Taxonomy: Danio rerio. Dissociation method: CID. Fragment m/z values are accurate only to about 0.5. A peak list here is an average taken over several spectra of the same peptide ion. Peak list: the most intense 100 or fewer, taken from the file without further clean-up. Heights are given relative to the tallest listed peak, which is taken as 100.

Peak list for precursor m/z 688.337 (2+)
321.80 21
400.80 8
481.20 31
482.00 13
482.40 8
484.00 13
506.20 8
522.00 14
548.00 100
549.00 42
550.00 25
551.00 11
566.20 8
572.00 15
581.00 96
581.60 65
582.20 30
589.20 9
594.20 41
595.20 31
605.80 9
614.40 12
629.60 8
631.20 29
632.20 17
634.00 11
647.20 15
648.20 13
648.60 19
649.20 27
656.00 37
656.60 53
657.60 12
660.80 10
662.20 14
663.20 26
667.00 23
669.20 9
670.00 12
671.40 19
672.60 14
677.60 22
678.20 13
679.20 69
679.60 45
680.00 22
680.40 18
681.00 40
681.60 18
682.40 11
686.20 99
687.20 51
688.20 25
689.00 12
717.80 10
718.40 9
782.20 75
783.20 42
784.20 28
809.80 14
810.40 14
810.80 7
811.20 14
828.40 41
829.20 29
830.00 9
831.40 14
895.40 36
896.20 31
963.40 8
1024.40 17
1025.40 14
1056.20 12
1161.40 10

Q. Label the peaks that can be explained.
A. 548.00 is y4 | 782.20 is y6 | 895.40 is y7 | 1024.40 is y8 | 1161.40 is y9 | 581.60 is y9^2 | 481.20 is b4 | 594.20 is b5 | 828.40 is b7 | 678.20 is y5-NH3 | 663.20 is b6-H2O | 810.40 is b7-H2O | 566.20 is a5 | 679.20 is precursor-H2O^2 | 549.00 is y4 isotope | 783.20 is y6 isotope | 1025.40 is y8 isotope

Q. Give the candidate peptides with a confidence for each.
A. LTHELSFPEM[Oxidation]R
Match confidence: high, 99%